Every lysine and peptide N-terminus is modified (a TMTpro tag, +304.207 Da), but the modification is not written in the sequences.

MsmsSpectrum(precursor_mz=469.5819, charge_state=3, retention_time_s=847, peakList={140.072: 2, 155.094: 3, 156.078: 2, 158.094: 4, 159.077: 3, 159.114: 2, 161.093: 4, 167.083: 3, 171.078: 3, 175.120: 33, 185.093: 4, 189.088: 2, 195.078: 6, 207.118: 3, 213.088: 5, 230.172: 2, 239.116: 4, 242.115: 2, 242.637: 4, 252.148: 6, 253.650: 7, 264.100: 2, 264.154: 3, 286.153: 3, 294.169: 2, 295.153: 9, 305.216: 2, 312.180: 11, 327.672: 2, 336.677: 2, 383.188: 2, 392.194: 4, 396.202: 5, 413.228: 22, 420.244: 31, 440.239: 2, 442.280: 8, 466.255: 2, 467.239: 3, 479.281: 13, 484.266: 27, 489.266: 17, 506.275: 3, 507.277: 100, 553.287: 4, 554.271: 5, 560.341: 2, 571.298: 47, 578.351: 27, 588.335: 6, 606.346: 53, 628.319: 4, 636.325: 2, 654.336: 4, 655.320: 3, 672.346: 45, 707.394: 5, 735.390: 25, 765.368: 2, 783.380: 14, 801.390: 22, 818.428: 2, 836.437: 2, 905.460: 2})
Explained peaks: y1 = 175.12, y2 = 312.18, y3 = 413.23, y3(2+) = 207.12, y4 = 484.27, y4(2+) = 242.64, y5 = 571.30, y5(2+) = 286.15, y6 = 672.35, y6(2+) = 336.68, y7 = 801.39, b1 = 420.24, b2 = 507.28, b3 = 606.35, b4 = 735.39, b5 = 836.44, y1-NH3 = 158.09, y2-H2O = 294.17, y2-NH3 = 295.15, y3-NH3 = 396.20, y4-H2O = 466.26, y4-NH3 = 467.24, y5-H2O = 553.29, y5-NH3 = 554.27, y6-H2O = 654.34, y6-NH3 = 655.32, y6-H2O(2+) = 327.67, y7-H2O = 783.38, y7-H2O(2+) = 392.19, b2-H2O = 489.27, b3-H2O = 588.34, b5-H2O = 818.43, b6-H2O = 905.46, a2 = 479.28, a3 = 578.35, a4 = 707.39, internal SA = 159.08, internal TS-CO = 161.09, internal TS-H2O = 171.08, internal TS = 189.09, internal TH = 239.12, whole tag = 305.22
ID: DSVETSATHR (prob. 99%)
Mass error: +8.3 ppm | Bonds covered: 9 of 9 | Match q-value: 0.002 | Protein match: Dystonin (Dst, Q91ZU6) | Protein positions: 3934-3943 | Species: Mus musculus | Residues whose order the peaks leave open: none

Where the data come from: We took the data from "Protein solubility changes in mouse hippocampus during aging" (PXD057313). Origin (species): Mus musculus. Proteolytic enzyme: trypsin. Fragmentation by HCD; spectra measured on Orbitrap Exploris 480.